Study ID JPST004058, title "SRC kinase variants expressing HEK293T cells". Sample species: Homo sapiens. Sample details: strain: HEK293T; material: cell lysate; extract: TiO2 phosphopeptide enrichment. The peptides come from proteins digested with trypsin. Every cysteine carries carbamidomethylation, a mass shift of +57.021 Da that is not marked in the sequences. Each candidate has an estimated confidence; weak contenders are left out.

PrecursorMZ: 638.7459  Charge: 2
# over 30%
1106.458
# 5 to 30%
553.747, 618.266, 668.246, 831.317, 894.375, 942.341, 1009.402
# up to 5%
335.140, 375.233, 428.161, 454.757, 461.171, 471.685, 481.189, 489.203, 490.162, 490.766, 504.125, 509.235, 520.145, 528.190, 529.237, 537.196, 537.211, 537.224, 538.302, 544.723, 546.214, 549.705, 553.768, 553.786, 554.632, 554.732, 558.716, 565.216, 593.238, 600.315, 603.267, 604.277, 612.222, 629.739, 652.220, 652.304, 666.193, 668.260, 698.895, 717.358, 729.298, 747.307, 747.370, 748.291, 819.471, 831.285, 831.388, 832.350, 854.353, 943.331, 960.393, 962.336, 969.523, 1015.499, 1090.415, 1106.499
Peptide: GEMQYMY(+79.97)FK
How sure: confident, 99%
Modified residues: phosphorylation on Y7
Calculated monoisotopic mass: 1275.4705 Da
Precursor error: +5.3 ppm
Backbone bonds with an ion: 4 of 8
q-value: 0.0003
Precursor neutral mass: 1275.477 Da
Marked peaks: [(428.16, "b4-H2O"), (471.69, "y6-NH3++"), (537.20, "y7-NH3++"), (537.21, "y3"), (629.74, "precursor-H2O++"), (668.25, "y4"), (831.32, "y5"), (942.34, "y6-NH3"), (1090.42, "y7")]